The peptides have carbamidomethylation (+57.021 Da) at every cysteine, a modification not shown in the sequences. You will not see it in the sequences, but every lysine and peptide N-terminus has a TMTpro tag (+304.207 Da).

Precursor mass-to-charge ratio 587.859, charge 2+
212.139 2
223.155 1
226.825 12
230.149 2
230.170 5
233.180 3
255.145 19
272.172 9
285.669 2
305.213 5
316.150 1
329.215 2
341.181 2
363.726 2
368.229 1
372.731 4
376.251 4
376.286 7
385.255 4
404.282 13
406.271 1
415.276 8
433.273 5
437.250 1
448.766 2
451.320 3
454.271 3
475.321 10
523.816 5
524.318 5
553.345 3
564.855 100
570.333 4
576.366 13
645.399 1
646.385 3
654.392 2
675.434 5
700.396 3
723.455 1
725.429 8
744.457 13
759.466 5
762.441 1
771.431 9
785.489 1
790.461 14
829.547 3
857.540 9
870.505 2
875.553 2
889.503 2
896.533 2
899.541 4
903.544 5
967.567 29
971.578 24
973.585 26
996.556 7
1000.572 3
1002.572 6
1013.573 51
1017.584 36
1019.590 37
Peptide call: VATVS[+27.9949]LPR (fairly confident, 90%)
Modifications: formylation on S5
Theoretical neutral mass: 1173.7042 Da
Explained intensity: 21%
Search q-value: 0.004
From protein: Trypsin (P00761)
Protein positions: 108-115
Protein's organism: Sus scrofa
Peak assignments: 255.145 is y(2)-NH3, 790.461 is b(5), 576.366 is b(3), 404.282 is b(1), 475.321 is b(2), 771.431 is y(7), 272.172 is y(2), 376.286 is a(1), 305.213 is intact tag, 675.434 is b(4), 903.544 is b(6), 385.255 is y(3), 700.396 is y(6), 875.553 is a(6), 368.229 is y(3)-NH3

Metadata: enzyme=trypsin. Acquisition was done on Orbitrap Fusion Lumos.